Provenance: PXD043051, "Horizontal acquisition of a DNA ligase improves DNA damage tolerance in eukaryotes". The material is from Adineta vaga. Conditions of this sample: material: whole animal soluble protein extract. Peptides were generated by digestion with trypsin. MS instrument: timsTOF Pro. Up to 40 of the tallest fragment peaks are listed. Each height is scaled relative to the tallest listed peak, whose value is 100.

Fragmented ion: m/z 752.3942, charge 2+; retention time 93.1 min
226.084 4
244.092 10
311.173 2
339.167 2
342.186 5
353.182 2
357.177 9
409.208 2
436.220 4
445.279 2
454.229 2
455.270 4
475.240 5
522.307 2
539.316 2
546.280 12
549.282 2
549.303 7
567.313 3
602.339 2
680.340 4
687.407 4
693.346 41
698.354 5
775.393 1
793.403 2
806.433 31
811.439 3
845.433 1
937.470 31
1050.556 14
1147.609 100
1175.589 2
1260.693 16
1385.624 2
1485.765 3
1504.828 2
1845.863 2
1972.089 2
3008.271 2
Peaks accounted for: y3 475.240, y4 546.280, y5 693.346, y6 806.433, y7 937.470, y8 1050.556, y9 1147.609, y10 1260.693, b2 244.092, b3 357.177, b4 454.229, b5 567.313, b6 698.354, b7 811.439, b2-H2O 226.084, b3-H2O 339.167, b4-H2O 436.220, b5-H2O 549.303, b6-H2O 680.340, a5 539.316, int PLM 342.186, int LPLM 455.270, int PLMIF 602.339
Best candidate: ENLPLMIFANWR (prob. 0.99)
Mods: none | Calculated mass: 1502.7704 Da | Matched intensity: 90% | Cleavages seen: 8 of 11 | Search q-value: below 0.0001